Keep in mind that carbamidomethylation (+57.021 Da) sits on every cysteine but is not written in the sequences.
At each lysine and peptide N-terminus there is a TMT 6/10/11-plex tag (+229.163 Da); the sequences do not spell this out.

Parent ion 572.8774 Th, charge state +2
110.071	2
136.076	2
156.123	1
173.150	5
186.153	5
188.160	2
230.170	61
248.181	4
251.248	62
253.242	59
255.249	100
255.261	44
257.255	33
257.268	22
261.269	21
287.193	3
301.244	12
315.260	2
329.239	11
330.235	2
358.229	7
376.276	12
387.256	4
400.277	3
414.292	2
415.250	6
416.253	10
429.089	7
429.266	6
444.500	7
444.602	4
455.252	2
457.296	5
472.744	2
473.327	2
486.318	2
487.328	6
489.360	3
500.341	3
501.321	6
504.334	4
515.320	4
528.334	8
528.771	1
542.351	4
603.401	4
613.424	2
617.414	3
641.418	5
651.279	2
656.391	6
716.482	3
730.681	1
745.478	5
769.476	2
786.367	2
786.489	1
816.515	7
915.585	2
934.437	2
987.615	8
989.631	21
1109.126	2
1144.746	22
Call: VAGALQK - 90%
Mods: only the fixed ones; Molecular formula: C46[13C]8H95N11[15N]2O13; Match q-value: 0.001; Source protein: Charged multivesicular body protein 3 (A0A3Q2CGM4)
Identified fragments: 230.170 = intact tag | 301.244 = a(1) | 329.239 = b(1) | 376.276 = y(1) | 400.277 = b(2) | 457.296 = b(3) | 500.341 = a(4) | 504.334 = y(2) | 528.334 = b(4) | 613.424 = a(5) | 617.414 = y(3) | 641.418 = b(5) | 745.478 = y(5) | 769.476 = b(6) | 816.515 = y(6) | 1144.746 = parent

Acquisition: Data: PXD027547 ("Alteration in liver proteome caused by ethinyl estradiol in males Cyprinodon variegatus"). The sample under study is from Cyprinodon variegatus. Conditions of this sample: run type: fraction series; material: liver; sex: male; TMT mix: 5 ethinyl estradiol 100 ng/L pools and 5 solvent control (DMSO) pools; time: 7 days exposure. Digested with trypsin. The instrument used was LTQ Orbitrap Elite.